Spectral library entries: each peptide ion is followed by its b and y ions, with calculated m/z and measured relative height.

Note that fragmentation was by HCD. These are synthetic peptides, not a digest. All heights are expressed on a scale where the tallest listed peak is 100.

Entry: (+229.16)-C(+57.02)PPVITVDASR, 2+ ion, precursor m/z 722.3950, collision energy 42
175.1190	59% y1
262.1510	10% y2
333.1881	100% y3
390.2009	86% b1
448.2150	10% y4
487.2536	7% b2
547.2834	6% y5
648.3311	17% y6
683.3748	28% b4
761.4152	17% y7
796.4589	10% b5
957.5364	25% y9
1054.5891	26% y10

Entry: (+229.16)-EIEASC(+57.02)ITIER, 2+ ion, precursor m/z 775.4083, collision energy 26
175.1190	100% y1
359.2128	97% b1
417.2456	5% y3
472.2969	43% b2
518.2933	12% y4
601.3395	62% b3
631.3774	4% y5
672.3766	21% b4
759.4086	20% b5
791.4080	11% y6
878.4400	24% y7
919.4393	33% b6
949.4772	60% y8
1032.5233	42% b7
1078.5198	58% y9
1133.5710	37% b8
1191.6038	80% y10
1246.6550	13% b9
1375.6976	60% b10

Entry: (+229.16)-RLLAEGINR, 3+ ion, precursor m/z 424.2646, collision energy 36
175.1190	100% y1
193.6393	47% b1^2+
250.1813	10% b2^2+
289.1619	17% y2
306.7234	14% b3^2+
342.2419	13% b4^2+
386.2713	7% b1
402.2459	8% y3
406.7632	43% b5^2+
435.2740	77% b6^2+
459.2674	82% y4
491.8160	15% b7^2+
499.3554	5% b2
548.8375	22% b8^2+
588.3100	52% y5
612.4395	8% b3
659.3471	64% y6
683.4766	4% b4
772.4312	24% y7
812.5192	9% b5
869.5406	34% b6
885.5153	21% y8

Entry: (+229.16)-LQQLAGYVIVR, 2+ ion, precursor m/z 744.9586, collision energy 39
175.1190	100% y1
274.1874	12% y2
343.2543	74% b1
387.2714	10% y3
471.3128	49% b2
486.3398	7% y4
599.3714	52% b3
649.4032	5% y5
706.4246	21% y6
712.4555	34% b4
777.4617	35% y7
783.4926	27% b5
840.5141	62% b6
890.5458	24% y8
1003.5774	47% b7
1018.6044	23% y9
1102.6458	30% b8
1146.6630	37% y10
1215.7299	12% b9
1314.7983	9% b10

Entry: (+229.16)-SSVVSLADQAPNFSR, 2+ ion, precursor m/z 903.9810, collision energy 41
175.1190	54% y1
262.1510	11% y2
317.2022	46% b1
404.2343	100% b2
409.2194	11% y3
503.3027	89% b3
523.2623	4% y4
602.3711	62% b4
603.2991	36% y11^2+
620.3151	39% y5
689.4031	61% b5
691.3522	19% y6
819.4108	93% y7
873.5243	14% b7
934.4377	9% y8
988.5513	32% b8
1116.6099	10% b9
1118.5588	7% y10
1187.6470	6% b10
1205.5909	17% y11
1304.6593	11% y12
1403.7278	3% y13
1490.7598	5% y14

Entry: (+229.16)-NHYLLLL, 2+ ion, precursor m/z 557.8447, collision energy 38
132.1019	3% y1
245.1860	11% y2
344.2131	7% b1
379.2133	97% b4^2+
435.7554	13% b5^2+
481.2720	100% b2
644.3354	43% b3
757.4194	33% b4
870.5035	11% b5

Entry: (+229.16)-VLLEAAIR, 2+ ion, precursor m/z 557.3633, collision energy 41
175.1190	100% y1
288.2030	9% y2
329.2386	30% b1
359.2401	6% y3
430.2773	27% y4
442.3227	25% b2
555.4067	21% b3
559.3198	7% y5
672.4039	11% y6
684.4493	46% b4
755.4865	44% b5
785.4880	25% y7
826.5236	24% b6
939.6076	5% b7

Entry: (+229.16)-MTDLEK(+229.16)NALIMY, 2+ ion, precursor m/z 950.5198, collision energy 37
313.1216	2% y2
361.2107	12% b1
462.2584	5% b2
577.2853	41% b3
588.8386	9% b6^2+
645.8600	54% b7^2+
681.3786	100% b8^2+
690.3694	9% b4
737.9207	77% b9^2+
794.4626	28% b10^2+
819.4120	15% b5
859.9829	7% b11^2+
1081.6277	5% y7
1290.7128	7% b7
1323.7544	4% y9
1361.7499	3% b8
1474.8340	3% b9
1539.8290	2% y11

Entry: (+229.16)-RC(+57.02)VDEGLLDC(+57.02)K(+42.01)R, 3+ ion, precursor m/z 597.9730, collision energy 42
175.1190	51% y1
193.6393	11% b1^2+
273.6546	17% b2^2+
323.1888	6% b3^2+
380.7023	100% b4^2+
386.2713	8% b1
445.2236	15% b5^2+
473.7343	22% b6^2+
505.2551	54% y3
530.2764	18% b7^2+
586.8184	3% b8^2+
620.2820	29% y4
644.3318	12% b9^2+
724.3472	1% b10^2+
733.3661	21% y5
760.3973	8% b4
809.4000	1% b11^2+
846.4502	3% y6
889.4399	2% b5
903.4717	8% y7
946.4614	6% b6
1032.5143	10% y8
1059.5454	2% b7
1147.5413	2% y9

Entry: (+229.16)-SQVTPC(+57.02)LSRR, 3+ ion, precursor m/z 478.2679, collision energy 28
166.1137	3% y2^2+
175.1190	57% y1
266.1717	9% y4^2+
317.2022	5% b1
331.2201	3% y2
394.7134	100% y6^2+
418.2521	15% y3
445.2608	63% b2
494.7715	6% y8^2+
531.3362	9% y4
544.3292	81% b3
558.8008	6% y9^2+
629.8424	58% b9^2+
645.3769	55% b4
691.3668	4% y5
788.4196	23% y6
902.4603	4% b6